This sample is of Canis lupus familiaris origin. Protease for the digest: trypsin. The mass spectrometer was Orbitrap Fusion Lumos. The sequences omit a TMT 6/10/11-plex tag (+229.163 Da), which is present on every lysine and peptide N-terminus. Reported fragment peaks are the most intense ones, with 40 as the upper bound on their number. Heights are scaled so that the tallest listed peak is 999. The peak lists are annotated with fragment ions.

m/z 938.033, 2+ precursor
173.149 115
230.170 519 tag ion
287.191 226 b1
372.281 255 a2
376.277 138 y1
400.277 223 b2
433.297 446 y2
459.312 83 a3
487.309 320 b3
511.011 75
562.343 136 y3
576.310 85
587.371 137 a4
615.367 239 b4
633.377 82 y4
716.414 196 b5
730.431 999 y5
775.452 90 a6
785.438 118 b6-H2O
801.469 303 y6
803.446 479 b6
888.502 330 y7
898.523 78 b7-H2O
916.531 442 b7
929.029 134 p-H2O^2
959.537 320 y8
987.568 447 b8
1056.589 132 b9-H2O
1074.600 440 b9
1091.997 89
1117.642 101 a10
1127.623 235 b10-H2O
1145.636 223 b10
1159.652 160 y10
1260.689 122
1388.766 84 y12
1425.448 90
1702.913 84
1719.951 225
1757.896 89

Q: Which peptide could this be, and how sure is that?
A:
#1 GLSQTSLASAPAEGK 0.99

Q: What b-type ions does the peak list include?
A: b1, b2, b3, b4, b5, b6, b7, b8, b9 and b10.

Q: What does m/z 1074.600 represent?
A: The peak at m/z 1074.600 is the ion b9, which here means the first 9 residues (GLSQTSLAS), charge 1+.